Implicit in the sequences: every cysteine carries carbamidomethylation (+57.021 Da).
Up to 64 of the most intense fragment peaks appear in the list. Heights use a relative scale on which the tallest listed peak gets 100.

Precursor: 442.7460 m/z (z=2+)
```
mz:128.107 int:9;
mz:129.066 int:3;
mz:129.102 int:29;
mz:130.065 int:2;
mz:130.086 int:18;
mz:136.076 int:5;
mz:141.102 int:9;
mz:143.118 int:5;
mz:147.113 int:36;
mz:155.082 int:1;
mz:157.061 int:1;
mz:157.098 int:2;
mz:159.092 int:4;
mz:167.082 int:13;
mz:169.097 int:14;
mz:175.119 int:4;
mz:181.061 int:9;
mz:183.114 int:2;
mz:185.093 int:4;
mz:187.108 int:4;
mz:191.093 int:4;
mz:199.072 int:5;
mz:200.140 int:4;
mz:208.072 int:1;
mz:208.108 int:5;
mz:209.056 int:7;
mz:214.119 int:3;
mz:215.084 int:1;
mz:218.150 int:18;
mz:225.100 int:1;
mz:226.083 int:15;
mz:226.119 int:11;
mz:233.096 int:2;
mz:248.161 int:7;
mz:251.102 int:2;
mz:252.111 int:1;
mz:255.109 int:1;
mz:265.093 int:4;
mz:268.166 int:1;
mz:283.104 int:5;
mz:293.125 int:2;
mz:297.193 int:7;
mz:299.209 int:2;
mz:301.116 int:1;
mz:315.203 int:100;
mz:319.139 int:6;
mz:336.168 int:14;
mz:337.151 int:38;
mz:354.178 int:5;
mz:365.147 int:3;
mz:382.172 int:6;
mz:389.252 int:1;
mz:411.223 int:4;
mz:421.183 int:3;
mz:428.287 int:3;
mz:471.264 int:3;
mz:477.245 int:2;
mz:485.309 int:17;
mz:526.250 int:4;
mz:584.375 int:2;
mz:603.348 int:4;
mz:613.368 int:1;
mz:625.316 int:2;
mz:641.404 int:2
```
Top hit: ENGVGIPAK 99%
Elemental formula: C38H65N11O13; Matched intensity: 58%; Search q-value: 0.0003; From protein: Membrane lipoprotein TmpC, putative (TDE_1950, Q73LB5); Species: Treponema denticola; Observed mass: 883.477 Da; Order taken from the database: E1-N2
Fragment ions:
129.102  y1-H2O
130.086  y1-NH3
141.102  int PA-CO
147.113  y1
157.098  int GV
169.097  int PA
200.140  y2-H2O
214.119  int GVG
218.150  y2
226.083  b2-H2O
268.166  int GIP
283.104  b3-H2O
297.193  y3-H2O
301.116  b3
315.203  y3
382.172  b4-H2O
428.287  y4
485.309  y5
584.375  y6
641.404  y7

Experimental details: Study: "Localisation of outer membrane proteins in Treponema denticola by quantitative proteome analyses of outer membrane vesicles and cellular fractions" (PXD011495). Species: Treponema denticola ATCC 35405. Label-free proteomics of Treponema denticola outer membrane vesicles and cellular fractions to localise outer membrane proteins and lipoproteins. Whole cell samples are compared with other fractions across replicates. Conditions of this sample: strain: ATCC 35405. Proteins were digested with trypsin. Peptides were fragmented with HCD and the spectra were recorded on Q Exactive.